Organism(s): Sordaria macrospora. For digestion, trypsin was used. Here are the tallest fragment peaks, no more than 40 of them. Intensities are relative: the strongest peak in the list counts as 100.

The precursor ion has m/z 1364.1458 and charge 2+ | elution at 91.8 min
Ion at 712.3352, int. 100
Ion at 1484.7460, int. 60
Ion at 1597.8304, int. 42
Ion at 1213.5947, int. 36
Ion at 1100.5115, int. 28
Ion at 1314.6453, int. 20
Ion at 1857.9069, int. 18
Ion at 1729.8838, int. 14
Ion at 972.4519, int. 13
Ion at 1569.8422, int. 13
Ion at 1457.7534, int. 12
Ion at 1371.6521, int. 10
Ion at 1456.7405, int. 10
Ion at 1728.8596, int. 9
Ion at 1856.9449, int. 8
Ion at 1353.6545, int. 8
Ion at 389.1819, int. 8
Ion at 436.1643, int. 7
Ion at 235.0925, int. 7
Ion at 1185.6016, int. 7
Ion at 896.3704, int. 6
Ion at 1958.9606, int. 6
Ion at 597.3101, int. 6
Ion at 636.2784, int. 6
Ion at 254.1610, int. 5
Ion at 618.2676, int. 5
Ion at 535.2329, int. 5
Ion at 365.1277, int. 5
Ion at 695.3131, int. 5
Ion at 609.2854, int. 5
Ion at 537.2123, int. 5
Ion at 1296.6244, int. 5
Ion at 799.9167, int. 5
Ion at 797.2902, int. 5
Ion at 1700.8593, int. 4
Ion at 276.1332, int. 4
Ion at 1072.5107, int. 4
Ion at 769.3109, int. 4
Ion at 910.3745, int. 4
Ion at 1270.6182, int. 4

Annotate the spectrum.
235.0925 [y2 +SE], 609.2854 [y6], 769.3109 [y7 +C[Carbamidomethyl]], 254.1610 [b2 +RP], 597.3101 [b6], 712.3352 [b7 +D], 972.4519 [b9 +PY], 1100.5115 [b10 +Q], 1213.5947 [b11 +I], 1314.6453 [b12 +T], 1371.6521 [b13 +G], 1484.7460 [b14 +I], 1597.8304 [b15 +I], 1728.8596 [b16 +M], 1857.9069 [b17 +E], 1958.9606 [b18 +T], 695.3131 [b7-NH3], 1296.6244 [b12-H2O], 1353.6545 [b13-H2O], 1072.5107 [a10], 1185.6016 [a11], 1569.8422 [a15], 276.1332 [int. FGA], 365.1277 [int. C[Carbamidomethyl]FG], 389.1819 [int. PYQ], 436.1643 [int. C[Carbamidomethyl]FGA]

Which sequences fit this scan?
1. RPASNADPYQITGIIMETC[Carbamidomethyl]FGAVSE [0.99]

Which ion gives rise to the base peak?
The m/z 712.3352 peak is b7, meaning the first 7 residues (RPASNAD), charge 1+.

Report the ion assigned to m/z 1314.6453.
Peak at m/z 1314.6453, assigned b12: the first 12 residues (RPASNADPYQIT), charge 1+.